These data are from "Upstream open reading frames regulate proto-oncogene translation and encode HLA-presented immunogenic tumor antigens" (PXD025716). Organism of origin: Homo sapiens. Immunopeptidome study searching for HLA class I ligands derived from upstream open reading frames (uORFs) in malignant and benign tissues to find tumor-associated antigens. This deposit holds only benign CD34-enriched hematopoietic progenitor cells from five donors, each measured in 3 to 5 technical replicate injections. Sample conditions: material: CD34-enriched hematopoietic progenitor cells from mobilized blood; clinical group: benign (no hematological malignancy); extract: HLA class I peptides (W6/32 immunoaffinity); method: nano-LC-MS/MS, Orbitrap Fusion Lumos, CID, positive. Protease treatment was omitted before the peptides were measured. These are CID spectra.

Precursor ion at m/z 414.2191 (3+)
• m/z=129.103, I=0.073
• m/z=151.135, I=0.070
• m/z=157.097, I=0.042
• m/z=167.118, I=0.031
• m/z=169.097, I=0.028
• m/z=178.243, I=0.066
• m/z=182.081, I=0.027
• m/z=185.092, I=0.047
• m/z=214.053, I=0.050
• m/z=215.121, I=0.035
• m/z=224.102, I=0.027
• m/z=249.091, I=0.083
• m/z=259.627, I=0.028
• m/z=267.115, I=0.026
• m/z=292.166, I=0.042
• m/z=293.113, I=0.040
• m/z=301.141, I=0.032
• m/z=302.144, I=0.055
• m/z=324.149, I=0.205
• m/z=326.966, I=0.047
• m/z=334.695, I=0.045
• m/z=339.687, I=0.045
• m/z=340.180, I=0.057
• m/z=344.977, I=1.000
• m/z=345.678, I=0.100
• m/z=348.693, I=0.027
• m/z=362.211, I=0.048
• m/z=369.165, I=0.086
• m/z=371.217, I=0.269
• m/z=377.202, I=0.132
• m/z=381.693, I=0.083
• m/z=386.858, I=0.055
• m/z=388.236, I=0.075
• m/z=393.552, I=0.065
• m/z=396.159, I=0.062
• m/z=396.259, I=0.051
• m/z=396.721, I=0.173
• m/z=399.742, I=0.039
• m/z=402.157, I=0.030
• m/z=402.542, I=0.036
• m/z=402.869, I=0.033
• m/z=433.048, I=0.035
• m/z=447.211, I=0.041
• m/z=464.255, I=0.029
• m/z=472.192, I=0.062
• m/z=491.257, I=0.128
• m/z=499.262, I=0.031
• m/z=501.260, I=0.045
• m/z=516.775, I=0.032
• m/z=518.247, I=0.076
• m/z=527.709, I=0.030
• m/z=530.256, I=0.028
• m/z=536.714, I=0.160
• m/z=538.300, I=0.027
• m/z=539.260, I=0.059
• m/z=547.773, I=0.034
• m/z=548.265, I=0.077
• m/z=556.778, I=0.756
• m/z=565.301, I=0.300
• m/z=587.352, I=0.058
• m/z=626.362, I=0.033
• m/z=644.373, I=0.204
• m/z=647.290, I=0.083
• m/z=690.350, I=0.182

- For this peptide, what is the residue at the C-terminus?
  It is lysine (K).

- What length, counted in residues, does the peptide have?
  A total of 10 residues.

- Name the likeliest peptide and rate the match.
  - KMYKPEVSMK - 99%

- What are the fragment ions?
  556.778 → y9²⁺
690.350 → y6
491.257 → y8²⁺
345.678 → y6²⁺
548.265 → y9-NH3²⁺
129.103 → y1-H2O
539.260 → b9-NH3²⁺
547.773 → b9²⁺
464.255 → y4

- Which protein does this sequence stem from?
  Protein diaphanous homolog 2 (DIAPH2, O60879), residues 630 to 639.

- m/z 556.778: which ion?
  The peak at m/z 556.778 belongs to y9²⁺, i.e. the last 9 residues (MYKPEVSMK), charge 2+.

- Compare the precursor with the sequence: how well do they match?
  A theoretical m/z of 414.2191 puts the error at -0.1 ppm.

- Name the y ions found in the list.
  y4, y6, y8 and y9.